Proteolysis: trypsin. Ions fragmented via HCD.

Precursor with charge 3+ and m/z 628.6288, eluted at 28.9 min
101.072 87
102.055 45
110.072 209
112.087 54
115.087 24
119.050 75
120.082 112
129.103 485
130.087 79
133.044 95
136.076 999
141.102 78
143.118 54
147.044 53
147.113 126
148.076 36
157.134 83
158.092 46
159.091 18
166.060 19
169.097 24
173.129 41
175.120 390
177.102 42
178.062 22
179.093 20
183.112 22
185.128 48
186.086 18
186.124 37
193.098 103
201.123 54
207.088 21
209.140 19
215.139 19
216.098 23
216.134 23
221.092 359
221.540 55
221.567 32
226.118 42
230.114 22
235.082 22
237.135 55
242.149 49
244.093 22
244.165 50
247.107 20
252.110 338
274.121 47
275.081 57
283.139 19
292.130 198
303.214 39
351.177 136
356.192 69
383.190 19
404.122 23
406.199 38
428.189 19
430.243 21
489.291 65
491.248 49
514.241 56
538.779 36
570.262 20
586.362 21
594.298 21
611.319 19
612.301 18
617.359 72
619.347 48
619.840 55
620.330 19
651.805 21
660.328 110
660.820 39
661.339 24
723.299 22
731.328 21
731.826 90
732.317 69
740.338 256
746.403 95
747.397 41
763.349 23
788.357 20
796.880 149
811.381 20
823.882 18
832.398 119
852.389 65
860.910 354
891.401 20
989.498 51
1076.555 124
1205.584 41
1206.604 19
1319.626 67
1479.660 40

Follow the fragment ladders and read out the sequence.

Precursor m/z = 628.6288, charge = 3+, neutral mass = 1882.865 Da.

y series, read from the C-terminus, beginning at water plus a proton (19.018):
y1 175.120: +156.102 = R
y2 303.214: +128.094 = K
y3 489.291: +186.077 = W
y4 617.359: +128.068 = Q
y5 746.403: +129.044 = E
y(n) 1076.555: +330.152 = an open gap
y(n) 1205.584: +129.029 = E
y(n) 1319.626: +114.042 = N
y(n) 1479.660: +160.034 = C(+57.02)
Spacing between the final y ion and MH+: 404.21 = an open gap

b ladder (N-terminus first), start = proton (1.007):
b2 221.092: +220.085 = possibly G + Y (order not shown)
b3 292.130: +71.038 = A

Given the precursor mass, the b ion at 292.130 and the y ion at 1479.660 break bonds that are 113.09 apart: L/I

Combined: <220.085>ALC[Carbamidomethyl]NE<330.152>EQWKR. These steps give only the mass of each gap. Any L could be I.

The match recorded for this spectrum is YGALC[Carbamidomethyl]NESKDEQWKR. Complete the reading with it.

YG accounts for the 220.085 gap (calc. 220.085).
SKD accounts for the 330.152 gap (calc. 330.154).
Peptide mass: 1882.863 Da (calculated).

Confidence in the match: confident
Marked peaks:
101.072	Imm-Q
102.055	Imm-E
112.087	Imm-R-NH3
133.044	Imm-C(cam)
136.076	Imm-Y
157.134	internal AL-CO
158.092	y1-NH3+
159.091	Imm-W
175.120	y1+
185.128	internal AL
193.098	a2+
216.098	internal NE-CO
216.134	internal SK
221.092	b2+
242.149	internal GAL
244.093	internal NE
274.121	b3-H2O+
275.081	internal C[Carbamidomethyl]N
292.130	b3+
303.214	y2+
404.122	internal C[Carbamidomethyl]NE
489.291	y3+
538.779	y8++
594.298	y9-H2O++
617.359	y4+
651.805	y10-NH3++
660.328	y10++
731.328	y11-H2O++
731.826	y11-NH3++
740.338	y11++
746.403	y5+
788.357	y12-NH3++
796.880	y12++
823.882	y13-NH3++
832.398	y13++
852.389	y14-NH3++
860.910	y14++
1076.555	y8+
1205.584	y9+
1319.626	y10+
1479.660	y11+